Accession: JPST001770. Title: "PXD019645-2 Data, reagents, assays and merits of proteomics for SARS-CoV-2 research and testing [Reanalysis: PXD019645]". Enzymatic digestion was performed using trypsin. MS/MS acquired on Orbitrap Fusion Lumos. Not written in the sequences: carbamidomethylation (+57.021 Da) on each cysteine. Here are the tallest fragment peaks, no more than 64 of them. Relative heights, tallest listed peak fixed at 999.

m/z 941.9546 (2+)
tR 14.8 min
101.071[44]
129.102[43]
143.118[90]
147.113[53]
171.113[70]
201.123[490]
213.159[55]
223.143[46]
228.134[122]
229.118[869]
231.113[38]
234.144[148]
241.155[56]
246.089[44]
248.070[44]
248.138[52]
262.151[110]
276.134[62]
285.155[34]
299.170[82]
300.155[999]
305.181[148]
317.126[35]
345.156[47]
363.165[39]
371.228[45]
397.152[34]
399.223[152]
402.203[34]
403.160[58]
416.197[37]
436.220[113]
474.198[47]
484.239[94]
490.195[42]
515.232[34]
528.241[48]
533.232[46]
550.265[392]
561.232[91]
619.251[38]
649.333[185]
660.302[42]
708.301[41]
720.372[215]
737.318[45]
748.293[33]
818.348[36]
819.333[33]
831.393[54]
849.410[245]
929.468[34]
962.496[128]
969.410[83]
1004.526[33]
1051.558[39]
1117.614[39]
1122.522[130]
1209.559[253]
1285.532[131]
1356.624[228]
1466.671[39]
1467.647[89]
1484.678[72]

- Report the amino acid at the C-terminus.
  Lysine [K].

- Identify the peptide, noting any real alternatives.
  {"DLAVQFSCIEAVNMASK": 0.99}

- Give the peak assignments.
  101.071 imm Q | 129.102 y1-H2O | 143.118 internal AV-CO | 147.113 y1 | 171.113 internal AV | 201.123 a2 | 228.134 internal VQ | 229.118 b2 | 234.144 y2 | 246.089 internal NM | 248.070 internal SC | 248.138 internal QF-CO | 276.134 internal QF | 285.155 internal AVN | 299.170 internal AVQ | 300.155 b3 | 305.181 y3 | 317.126 internal NMA | 345.156 internal VNM | 363.165 internal QFS | 371.228 a4 | 399.223 b4 | 416.197 internal AVNM | 436.220 y4 | 474.198 internal CIEA | 490.195 internal SCIE | 550.265 y5 | 649.333 y6 | 720.372 y7 | 849.410 y8 | 962.496 y9 | 1122.522 y10 | 1209.559 y11 | 1356.624 y12 | 1466.671 y13-H2O | 1467.647 y13-NH3 | 1484.678 y13

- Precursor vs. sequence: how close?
  Compared with the calculated m/z (941.9555), the error amounts to -1.0 ppm.

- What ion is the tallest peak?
  m/z 300.155 is assigned as b3, that is, the first 3 residues (DLA), charge 1+.

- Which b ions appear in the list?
  b2, b3 and b4.